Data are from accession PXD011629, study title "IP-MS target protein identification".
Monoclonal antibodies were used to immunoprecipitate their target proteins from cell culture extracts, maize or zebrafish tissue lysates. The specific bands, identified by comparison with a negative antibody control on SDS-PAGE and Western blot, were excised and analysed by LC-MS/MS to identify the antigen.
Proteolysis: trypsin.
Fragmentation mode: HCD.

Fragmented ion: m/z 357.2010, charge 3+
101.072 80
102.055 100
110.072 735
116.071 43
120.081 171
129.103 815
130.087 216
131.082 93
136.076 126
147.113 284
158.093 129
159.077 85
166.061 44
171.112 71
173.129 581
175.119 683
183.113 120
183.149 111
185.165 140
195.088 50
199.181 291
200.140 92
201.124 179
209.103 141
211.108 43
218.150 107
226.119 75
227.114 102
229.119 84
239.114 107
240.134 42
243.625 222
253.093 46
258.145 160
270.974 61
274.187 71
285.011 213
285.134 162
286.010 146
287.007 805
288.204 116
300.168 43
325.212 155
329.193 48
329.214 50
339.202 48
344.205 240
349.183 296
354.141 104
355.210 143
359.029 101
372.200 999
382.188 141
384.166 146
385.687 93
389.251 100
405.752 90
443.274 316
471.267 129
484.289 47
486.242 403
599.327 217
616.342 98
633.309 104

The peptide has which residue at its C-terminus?
Lysine [K].

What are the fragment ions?
147.113 is y1 | 218.150 is y2 | 355.210 is y3 | 599.327 is y5 | 300.168 is y5++ | 158.093 is b3++ | 372.200 is b4 | 471.267 is b5 | 129.103 is y1-H2O | 130.087 is y1-NH3 | 200.140 is y2-H2O | 201.124 is y2-NH3 | 227.114 is b2-NH3 | 344.205 is a4 | 443.274 is a5 | 382.188 is int(PFH) | 110.072 is imm H | 120.081 is imm F

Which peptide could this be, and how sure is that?
RSAGVPFHAK - 99%

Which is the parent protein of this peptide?
Negative elongation factor A (NELFA, Q9H3P2, Homo sapiens), residues 191 to 200.

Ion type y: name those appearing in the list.
y1, y2, y3 and y5.

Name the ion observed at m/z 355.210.
The m/z 355.210 peak is y3, meaning the last 3 residues (HAK), charge 1+.